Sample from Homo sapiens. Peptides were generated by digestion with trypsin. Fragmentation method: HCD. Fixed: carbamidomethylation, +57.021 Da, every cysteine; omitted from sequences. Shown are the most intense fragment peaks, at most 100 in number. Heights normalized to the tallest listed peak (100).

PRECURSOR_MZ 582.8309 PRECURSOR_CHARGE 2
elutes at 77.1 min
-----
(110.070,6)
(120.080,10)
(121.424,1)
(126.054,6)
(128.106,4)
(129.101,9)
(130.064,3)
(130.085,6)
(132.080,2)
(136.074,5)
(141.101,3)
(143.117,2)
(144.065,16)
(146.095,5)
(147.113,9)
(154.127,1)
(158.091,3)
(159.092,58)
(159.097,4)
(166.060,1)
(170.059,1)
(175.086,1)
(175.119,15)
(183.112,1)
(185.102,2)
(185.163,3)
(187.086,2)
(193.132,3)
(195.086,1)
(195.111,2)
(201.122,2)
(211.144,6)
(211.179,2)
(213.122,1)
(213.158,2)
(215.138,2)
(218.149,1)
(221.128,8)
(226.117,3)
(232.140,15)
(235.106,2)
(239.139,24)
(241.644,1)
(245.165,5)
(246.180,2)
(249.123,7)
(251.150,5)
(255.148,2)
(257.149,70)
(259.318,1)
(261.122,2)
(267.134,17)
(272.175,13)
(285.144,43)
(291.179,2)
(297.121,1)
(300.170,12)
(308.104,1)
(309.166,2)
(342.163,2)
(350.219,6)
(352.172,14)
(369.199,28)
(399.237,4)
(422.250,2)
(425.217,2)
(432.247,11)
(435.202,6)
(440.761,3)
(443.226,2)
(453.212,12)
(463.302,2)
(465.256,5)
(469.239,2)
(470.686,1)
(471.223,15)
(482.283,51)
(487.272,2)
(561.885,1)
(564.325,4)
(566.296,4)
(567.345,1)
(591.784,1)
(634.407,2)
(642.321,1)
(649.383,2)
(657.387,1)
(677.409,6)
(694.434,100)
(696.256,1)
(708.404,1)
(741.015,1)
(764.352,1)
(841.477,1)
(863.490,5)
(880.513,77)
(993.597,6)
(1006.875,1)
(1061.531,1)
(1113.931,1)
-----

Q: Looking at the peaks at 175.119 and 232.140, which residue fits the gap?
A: The residue mass of glycine (G) is 57.021, which matches the gap of 57.021.

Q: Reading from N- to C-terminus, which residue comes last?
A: Arginine, R.

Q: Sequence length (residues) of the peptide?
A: 9 residues in total.

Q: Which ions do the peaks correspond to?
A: 110.070 (imm. H) | 144.065 (a1) | 158.091 (y1-NH3) | 159.092 (imm. W) | 175.119 (y1) | 185.163 (int(LV-CO)) | 195.086 (int(HG)) | 213.158 (int(LV)) | 232.140 (y2) | 241.644 (y4 2+) | 251.150 (int(IH)) | 257.149 (a2) | 267.134 (b2-H2O) | 272.175 (int(LW-CO)) | 285.144 (b2) | 291.179 (y5 2+) | 300.170 (int(LW)) | 350.219 (int(VIH)) | 352.172 (y3-NH3) | 369.199 (y3) | 399.237 (int(WLV)) | 432.247 (y7-NH3 2+) | 440.761 (y7 2+) | 443.226 (a3) | 453.212 (b3-H2O) | 463.302 (int(LVIH)) | 465.256 (y4-NH3) | 471.223 (b3) | 482.283 (y4) | 564.325 (y5-NH3) | 566.296 (b4-H2O) | 677.409 (y6-NH3) | 694.434 (y6) | 863.490 (y7-NH3) | 880.513 (y7) | 993.597 (y8)

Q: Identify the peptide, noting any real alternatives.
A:
#1 [+42.0106]-ELWLVIHGR [0.99]

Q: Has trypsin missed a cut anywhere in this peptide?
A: No missed sites.

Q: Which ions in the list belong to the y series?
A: y1, y2, y3, y4, y5, y6, y7 and y8.

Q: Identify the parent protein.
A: Cytochrome b5 type B (CYB5B, O43169), residues 40 to 48.

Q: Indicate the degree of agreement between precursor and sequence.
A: The m/z should be 582.8298 in theory, so the error is +1.8 ppm.